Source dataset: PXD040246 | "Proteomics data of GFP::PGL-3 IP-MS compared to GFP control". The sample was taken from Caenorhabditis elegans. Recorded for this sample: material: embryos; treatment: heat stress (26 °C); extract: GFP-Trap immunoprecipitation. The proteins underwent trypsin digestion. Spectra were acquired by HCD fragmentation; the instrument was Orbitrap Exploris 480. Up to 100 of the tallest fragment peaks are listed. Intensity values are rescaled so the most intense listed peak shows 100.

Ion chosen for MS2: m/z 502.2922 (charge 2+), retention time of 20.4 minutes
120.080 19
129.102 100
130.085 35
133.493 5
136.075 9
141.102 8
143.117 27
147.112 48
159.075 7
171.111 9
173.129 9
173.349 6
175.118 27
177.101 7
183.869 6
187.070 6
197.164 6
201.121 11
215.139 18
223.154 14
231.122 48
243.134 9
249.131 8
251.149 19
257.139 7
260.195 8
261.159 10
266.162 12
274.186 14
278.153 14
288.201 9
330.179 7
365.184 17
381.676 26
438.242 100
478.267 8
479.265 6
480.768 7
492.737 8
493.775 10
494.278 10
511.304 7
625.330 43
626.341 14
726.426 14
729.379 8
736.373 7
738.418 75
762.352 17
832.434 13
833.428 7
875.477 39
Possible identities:
* KHIFLSMK, probability 99%
Precursor error: +1.4 ppm; Intensity explained: 68%; Bonds covered: 7 of 7; Protein match: 60S ribosomal protein L29 (rpl-29, O45226); Location: 26-33; Species: Caenorhabditis elegans; Neutral mass: 1002.570 Da; Order taken from the database: none
Fragment assignments: 120.08 imm(F); 129.10 y1-H2O; 130.09 y1-NH3; 147.11 y1; 173.13 int. LS-CO; 201.12 int. LS; 223.15 int. HI-CO; 231.12 y4-NH3^2+; 249.13 b2-NH3; 251.15 int. HI; 261.16 int. IF; 266.16 b2; 278.15 y2; 365.18 y3; 438.24 y7^2+; 478.27 y4; 493.78 p-NH3^2+; 494.28 p-NH3^2+ 13C; 511.30 int. HIFL; 625.33 y5; 726.43 b6; 738.42 y6; 875.48 y7